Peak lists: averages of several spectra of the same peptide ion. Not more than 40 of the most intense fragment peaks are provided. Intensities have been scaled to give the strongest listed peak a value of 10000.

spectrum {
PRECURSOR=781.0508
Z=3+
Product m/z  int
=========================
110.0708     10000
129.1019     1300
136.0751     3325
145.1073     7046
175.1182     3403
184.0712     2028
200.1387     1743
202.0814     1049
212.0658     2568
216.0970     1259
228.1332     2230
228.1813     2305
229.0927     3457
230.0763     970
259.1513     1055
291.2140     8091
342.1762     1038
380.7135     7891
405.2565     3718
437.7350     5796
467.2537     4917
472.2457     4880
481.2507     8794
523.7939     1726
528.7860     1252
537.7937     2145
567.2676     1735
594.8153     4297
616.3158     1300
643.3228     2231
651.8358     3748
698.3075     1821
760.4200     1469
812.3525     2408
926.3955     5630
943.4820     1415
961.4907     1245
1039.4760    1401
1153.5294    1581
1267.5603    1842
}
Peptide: (itraq4)-NK(itraq4)NDNSINNLNNMNFMR
Est. probability: 0.99
Modified residues: an iTRAQ 4-plex tag on the N-terminus and an iTRAQ 4-plex tag on K2; Molecular formula: C90[13C]6H157N31[15N]2O31S2; Calculated mass: 2340.1307 Da; Cleavages seen: 12 of 16; Stretches of unproven order: K2-D4, N14-M16
Labelled peaks:
ion	m/z
b6(2+)	481.2507
b4(2+)	380.7135
tag ion	145.1073
b5(2+)	437.7350
y7	926.3955
b6-18(2+)	472.2457
b8(2+)	594.8153
b9(2+)	651.8358
internal NN	229.0927
y1	175.1182
y6	812.3525
b9-17(2+)	643.3228
internal IN	228.1332
b7(2+)	537.7937
internal NS-18	184.0712
y10	1267.5603
y5	698.3075
internal IN-28	200.1387
y4	567.2676
y9	1153.5294
b4	760.4200
b6-18	943.4820
y8	1039.4760
internal K(itraq4)NDN	616.3158
b7-18(2+)	528.7860
b6	961.4907
b1	259.1513
internal NS	202.0814
internal INN	342.1762
internal ND	230.0763

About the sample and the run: Species: Plasmodium falciparum. The experiment used HCD for fragmentation.